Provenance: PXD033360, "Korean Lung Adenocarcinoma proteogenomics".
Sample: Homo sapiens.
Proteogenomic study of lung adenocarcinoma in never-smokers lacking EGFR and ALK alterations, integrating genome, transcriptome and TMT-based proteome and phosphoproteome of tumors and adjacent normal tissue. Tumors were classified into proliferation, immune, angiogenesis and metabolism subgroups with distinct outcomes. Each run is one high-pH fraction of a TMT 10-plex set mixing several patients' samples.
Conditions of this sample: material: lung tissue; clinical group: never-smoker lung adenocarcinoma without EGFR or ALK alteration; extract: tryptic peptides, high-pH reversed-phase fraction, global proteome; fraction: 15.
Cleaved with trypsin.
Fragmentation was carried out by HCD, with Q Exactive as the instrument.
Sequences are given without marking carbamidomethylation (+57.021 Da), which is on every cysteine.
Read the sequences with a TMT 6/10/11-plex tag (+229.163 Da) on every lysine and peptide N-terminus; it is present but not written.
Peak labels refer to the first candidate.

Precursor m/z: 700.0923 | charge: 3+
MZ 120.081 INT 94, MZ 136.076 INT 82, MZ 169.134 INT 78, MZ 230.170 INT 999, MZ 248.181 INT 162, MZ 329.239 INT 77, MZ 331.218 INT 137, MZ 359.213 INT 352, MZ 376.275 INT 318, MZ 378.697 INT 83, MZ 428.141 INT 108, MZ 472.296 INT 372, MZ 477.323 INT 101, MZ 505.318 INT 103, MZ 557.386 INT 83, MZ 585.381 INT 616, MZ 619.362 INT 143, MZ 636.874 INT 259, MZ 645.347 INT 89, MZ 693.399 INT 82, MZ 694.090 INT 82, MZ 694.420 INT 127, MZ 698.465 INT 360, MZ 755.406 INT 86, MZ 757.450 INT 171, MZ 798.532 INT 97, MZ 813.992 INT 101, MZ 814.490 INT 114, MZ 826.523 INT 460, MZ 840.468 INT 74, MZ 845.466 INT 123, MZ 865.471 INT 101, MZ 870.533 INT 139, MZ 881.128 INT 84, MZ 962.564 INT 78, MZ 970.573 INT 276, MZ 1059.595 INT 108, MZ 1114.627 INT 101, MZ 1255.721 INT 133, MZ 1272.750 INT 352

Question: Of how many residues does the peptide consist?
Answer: It has 14 residues.

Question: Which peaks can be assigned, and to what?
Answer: {"cleaved tag": 230.170, "a1": 331.218, "b1": 359.213, "y1": 376.275, "b2": 472.296, "y2": 505.318, "a3": 557.386, "b3": 585.381, "y3": 619.362, "y9++": 636.874, "precursor-H2O+++": 694.090, "precursor-NH3+++": 694.420, "b4": 698.465, "y11++": 757.450, "a5": 798.532, "y12++": 813.992, "y12++ 13C": 814.490, "b5": 826.523, "y5-NH3": 845.466, "y13++": 870.533, "y7-NH3": 1059.595, "y9-NH3": 1255.721, "y9": 1272.750}

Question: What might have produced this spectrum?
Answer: ELLLQPVTISRNEK 99%

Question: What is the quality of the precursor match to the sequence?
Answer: theoretical_mz=700.0927; error=-0.6 ppm.